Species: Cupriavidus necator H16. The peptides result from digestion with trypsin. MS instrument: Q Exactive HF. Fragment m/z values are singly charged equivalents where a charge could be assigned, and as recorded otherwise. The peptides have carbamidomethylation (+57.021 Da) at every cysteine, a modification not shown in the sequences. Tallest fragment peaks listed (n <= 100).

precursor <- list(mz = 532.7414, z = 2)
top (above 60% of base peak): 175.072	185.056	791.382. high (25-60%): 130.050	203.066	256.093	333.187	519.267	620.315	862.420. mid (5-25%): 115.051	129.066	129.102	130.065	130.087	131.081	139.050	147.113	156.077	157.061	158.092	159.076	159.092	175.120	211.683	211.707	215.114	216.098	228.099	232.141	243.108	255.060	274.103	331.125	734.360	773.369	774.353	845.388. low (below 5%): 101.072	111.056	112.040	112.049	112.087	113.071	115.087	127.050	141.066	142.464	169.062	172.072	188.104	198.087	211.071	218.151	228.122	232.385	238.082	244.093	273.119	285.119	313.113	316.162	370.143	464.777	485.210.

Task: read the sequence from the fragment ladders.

A neutral mass of 1063.468 Da follows from the precursor at m/z 532.7414 with charge 2+.

Reading from the C-terminal end, the y series starts at water plus a proton (19.018):
y1 175.120: +156.102 = R
y2 232.141: +57.021 = G
y3 333.187: +101.046 = T
y4 519.267: +186.080 = W
y5 620.315: +101.048 = T
y6 734.360: +114.045 = N
y7 791.382: +57.022 = G
y8 862.420: +71.038 = A
Spacing between the final y ion and MH+: 202.06 = a gap that fits D + S (order open)

b ions: N-terminus first, starting mass one proton (1.007):
b2 203.066: +202.059 = a gap that fits A + M, or D + S (order open)
b3 274.103: +71.037 = A
b4 331.125: +57.022 = G

Together the steps give <gap 202.059>AGNTWTGR, with each open stretch written as its mass.

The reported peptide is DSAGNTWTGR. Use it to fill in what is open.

The gap of 202.059 is DS, calculated 202.059.
The peptide's calculated mass is 1063.468 Da.

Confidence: almost certain, 99%
Annotated peaks: 101.072 internal AG-CO; 112.087 imm(R-NH3); 129.066 internal AG; 131.081 internal SA-CO; 141.066 internal SA-H2O; 158.092 y1-NH3; 159.076 internal SA; 159.092 imm(W); 172.072 internal GN; 175.072 a2; 175.120 y1; 185.056 b2-H2O; 188.104 internal NT-CO; 198.087 internal NT-H2O; 203.066 b2; 215.114 y2-NH3; 216.098 internal NT; 232.141 y2; 243.108 internal AGN; 256.093 b3-H2O; 273.119 internal GNT; 274.103 b3; 313.113 b4-H2O; 316.162 y3-NH3; 331.125 b4; 333.187 y3; 519.267 y4; 620.315 y5; 734.360 y6; 773.369 y7-H2O; 774.353 y7-NH3; 791.382 y7; 845.388 y8-NH3; 862.420 y8